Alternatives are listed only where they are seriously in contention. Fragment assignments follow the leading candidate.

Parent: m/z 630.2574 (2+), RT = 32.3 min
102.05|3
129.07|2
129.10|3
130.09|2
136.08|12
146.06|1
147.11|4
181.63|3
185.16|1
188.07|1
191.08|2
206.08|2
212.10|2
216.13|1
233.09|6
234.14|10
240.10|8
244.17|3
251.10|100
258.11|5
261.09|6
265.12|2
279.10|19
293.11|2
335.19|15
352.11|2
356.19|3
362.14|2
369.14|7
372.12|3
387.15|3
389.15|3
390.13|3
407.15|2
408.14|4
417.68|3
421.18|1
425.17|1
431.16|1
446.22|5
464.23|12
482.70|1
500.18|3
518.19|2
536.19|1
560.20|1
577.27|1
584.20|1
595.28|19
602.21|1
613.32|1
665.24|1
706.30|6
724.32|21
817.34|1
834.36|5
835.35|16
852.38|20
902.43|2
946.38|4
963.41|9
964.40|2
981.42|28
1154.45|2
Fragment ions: 147.11 (y1 +K); 234.14 (y2 +S); 335.19 (y3 +T); 464.23 (y4 +E); 595.28 (y5 +M); 724.32 (y6 +E); 852.38 (y7 +Q); 981.42 (y8 +E); 279.10 (b2 +DY); 408.14 (b3 +E); 536.19 (b4 +Q); 665.24 (b5 +E); 129.10 (y1-H2O); 130.09 (y1-NH3); 216.13 (y2-H2O); 446.22 (y4-H2O); 577.27 (y5-H2O); 706.30 (y6-H2O); 834.36 (y7-H2O); 835.35 (y7-NH3); 417.68 (y7-H2O^2); 963.41 (y8-H2O); 964.40 (y8-NH3); 482.70 (y8-NH3^2); 261.09 (b2-H2O); 390.13 (b3-H2O); 518.19 (b4-H2O); 251.10 (a2); 240.10 (int EQ-H2O); 258.11 (int EQ); 265.12 (int YE-CO); 293.11 (int YE); 362.14 (int MET); 369.14 (int EQE-H2O); 387.15 (int EQE); 389.15 (int QEM); 102.05 (imm. E); 136.08 (imm. Y)
Peptide call: DYEQEMETSK
ID confidence: confident
Modifications: none; Chemical formula: C51H78N12O23S; Intensity explained: 87%; Bond coverage: 8 of 9; Precursor neutral mass: 1258.500 Da; Specificity: one end was not made by the enzyme; Order taken from the database: D1-Y2

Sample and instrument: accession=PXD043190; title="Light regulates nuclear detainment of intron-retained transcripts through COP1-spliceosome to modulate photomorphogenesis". The sample under study is from Arabidopsis thaliana. Sample conditions: genotype: DCS2 overexpression (YFP tag); treatment: immunoprecipitation bait DCS2 (YFP tag). The protease used was trypsin. Instrument: Orbitrap Fusion, HCD.